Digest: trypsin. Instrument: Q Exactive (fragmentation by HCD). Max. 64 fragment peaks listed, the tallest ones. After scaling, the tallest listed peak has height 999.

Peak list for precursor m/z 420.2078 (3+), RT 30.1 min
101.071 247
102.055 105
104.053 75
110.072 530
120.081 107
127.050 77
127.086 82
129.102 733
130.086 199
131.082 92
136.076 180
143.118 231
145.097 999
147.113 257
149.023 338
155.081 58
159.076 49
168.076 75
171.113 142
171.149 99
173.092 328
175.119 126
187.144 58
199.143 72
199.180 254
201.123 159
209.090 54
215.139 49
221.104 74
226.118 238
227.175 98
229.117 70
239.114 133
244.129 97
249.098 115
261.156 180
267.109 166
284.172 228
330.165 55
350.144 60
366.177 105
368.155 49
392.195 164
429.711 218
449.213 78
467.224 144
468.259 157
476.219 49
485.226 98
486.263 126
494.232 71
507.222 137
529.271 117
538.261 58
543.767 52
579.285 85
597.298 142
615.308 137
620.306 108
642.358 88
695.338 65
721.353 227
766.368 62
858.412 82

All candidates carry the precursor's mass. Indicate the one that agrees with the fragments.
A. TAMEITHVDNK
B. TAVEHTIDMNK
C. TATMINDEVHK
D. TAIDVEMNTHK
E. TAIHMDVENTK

Answer: B
Matched b and y ions by option: 6 for A, 14 for B, 5 for C, 7 for D and 5 for E.

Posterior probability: 0.99
Peak identities: a2 at 145.097; y1-H2O at 129.102; imm H at 110.072; b2 at 173.092; y1 at 147.113; int AV-CO at 143.118; y6 at 721.353; y7(2+) at 429.711; y1-NH3 at 130.086; y2 at 261.156; int EH at 267.109; y3 at 392.195; int VE-CO at 201.123; int VEHT at 467.224; int AV at 171.113; y4 at 507.222; int HT at 239.114; int EH-H2O at 249.098; y5 at 620.306; imm E at 102.055; int VEH at 366.177; y8-H2O(2+) at 485.226; y2-NH3 at 244.129; y2(2+) at 131.082; y10(2+) at 579.285; y7 at 858.412; imm M at 104.053; int HT-H2O at 221.104; y8(2+) at 494.232; int VE at 229.117; int EHT-H2O at 350.144; int TI-CO at 187.144; b5 at 538.261; b2-H2O at 155.081; int TID at 330.165; y9(2+) at 543.767; int EHT at 368.155; int TI at 215.139